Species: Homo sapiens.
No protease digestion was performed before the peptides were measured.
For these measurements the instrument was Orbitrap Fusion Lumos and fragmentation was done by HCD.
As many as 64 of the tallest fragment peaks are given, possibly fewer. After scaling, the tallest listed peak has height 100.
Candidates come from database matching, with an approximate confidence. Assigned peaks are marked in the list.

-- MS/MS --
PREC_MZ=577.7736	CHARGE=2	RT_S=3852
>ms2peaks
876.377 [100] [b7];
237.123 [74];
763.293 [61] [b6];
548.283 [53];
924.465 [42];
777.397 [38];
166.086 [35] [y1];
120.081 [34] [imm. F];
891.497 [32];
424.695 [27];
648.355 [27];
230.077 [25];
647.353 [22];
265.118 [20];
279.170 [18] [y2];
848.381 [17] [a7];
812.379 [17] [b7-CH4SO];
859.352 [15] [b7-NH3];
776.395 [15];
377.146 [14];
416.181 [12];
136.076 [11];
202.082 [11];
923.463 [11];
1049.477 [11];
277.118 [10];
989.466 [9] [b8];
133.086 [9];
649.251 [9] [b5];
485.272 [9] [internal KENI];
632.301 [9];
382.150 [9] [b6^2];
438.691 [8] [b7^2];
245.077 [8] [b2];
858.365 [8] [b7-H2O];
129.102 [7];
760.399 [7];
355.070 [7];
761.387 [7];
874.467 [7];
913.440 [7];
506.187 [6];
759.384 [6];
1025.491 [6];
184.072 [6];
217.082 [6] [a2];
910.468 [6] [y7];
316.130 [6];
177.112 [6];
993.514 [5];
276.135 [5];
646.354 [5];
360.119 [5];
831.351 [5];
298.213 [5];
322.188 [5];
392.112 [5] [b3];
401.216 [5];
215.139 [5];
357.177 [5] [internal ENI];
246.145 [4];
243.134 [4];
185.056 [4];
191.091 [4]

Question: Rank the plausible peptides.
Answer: DEM[Oxidation]KENIIF
Confidence: 99%

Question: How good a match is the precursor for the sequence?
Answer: Calculated m/z: 577.7735; error: +0.1 ppm.

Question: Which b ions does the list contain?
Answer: b2, b3, b5, b6, b7 and b8.

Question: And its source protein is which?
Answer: Protein mono-ADP-ribosyltransferase PARP9 (PARP9, Q8IXQ6), residues 635 to 643.